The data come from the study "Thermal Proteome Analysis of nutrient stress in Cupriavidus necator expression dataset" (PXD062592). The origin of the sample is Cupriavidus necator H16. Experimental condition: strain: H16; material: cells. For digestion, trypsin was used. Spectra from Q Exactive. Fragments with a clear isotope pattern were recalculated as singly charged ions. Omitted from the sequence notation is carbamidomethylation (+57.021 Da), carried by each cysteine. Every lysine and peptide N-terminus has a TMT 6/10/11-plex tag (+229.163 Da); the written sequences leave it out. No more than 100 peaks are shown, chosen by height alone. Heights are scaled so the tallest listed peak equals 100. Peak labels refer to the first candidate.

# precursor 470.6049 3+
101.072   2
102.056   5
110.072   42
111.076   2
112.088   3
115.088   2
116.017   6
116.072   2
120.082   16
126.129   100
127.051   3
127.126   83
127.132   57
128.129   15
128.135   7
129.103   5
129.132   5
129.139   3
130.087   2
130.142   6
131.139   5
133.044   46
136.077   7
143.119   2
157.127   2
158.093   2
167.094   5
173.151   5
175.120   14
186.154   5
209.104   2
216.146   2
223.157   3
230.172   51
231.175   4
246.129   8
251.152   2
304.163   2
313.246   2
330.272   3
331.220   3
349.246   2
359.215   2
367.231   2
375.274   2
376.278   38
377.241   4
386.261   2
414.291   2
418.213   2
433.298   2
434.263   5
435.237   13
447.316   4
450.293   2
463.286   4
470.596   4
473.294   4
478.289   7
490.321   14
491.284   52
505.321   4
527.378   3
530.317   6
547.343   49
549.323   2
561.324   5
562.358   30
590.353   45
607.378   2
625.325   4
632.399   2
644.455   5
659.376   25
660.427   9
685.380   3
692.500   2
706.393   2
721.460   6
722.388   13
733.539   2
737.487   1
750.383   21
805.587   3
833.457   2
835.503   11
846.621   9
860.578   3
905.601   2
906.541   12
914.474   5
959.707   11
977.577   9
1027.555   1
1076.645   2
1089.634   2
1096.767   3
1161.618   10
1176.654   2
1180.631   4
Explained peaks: y1 376.278; y2 490.321; y3 547.343; y4 660.427; b1 377.241; b2 434.263; b3 491.284; b4 590.353; b5 750.383; y2-NH3 473.294; y3-NH3 530.317; a1 349.246; a3 463.286; a4 562.358; a5 722.388; Imm-F 120.082; Imm-C(cam) 133.044; cleaved tag 230.172; tag reporter 126.129; tag reporter 127.126; tag reporter 127.132; tag reporter 128.129; tag reporter 128.135; tag reporter 129.132; tag reporter 129.139; tag reporter 130.142; tag reporter 131.139; cleaved tag 13C 231.175
Possible identities:
1. FGGVCLGNK (0.99)
Formula: C57[13C]8H106N14[15N]2O16S
Calculated mass: 1408.7903 Da
Matched intensity: 67%
Bonds covered: 8 of 8
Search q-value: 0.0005
Protein's organism: Cupriavidus necator